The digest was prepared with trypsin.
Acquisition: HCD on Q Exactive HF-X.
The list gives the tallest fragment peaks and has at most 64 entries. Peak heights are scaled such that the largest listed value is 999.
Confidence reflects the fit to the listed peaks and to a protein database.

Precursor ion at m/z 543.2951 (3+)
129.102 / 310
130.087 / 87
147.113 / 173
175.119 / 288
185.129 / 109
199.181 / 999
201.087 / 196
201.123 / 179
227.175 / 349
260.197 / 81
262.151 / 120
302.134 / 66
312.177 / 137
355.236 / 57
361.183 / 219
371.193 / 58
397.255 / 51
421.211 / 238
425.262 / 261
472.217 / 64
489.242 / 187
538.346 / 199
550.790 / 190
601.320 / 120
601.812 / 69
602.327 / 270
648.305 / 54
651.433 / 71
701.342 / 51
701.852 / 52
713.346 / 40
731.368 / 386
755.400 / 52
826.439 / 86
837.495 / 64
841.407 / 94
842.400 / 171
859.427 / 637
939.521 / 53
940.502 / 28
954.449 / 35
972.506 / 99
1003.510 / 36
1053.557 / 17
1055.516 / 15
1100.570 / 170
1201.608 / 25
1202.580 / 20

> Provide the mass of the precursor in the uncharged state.
That works out to 1626.863 Da: (m/z − 1.00728) × 3.

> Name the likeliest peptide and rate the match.
ILAETPDSFEKHIK
How sure: very strong

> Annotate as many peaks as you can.
ion	m/z
y1	147.113
y2	260.197
y3	397.255
y8	1003.510
y9	1100.570
y9^2	550.790
y10	1201.608
y10^2	601.320
y12^2	701.342
b2	227.175
y1-H2O	129.102
y1-NH3	130.087
a2	199.181
internal AET	302.134
Looks chimeric with: LLQELQGER (2+, m/z 543.30): y1 175.119, b3 355.236, y3 361.183, y4 489.242, y5 602.327, y6 731.368, y7 859.427, y8 972.506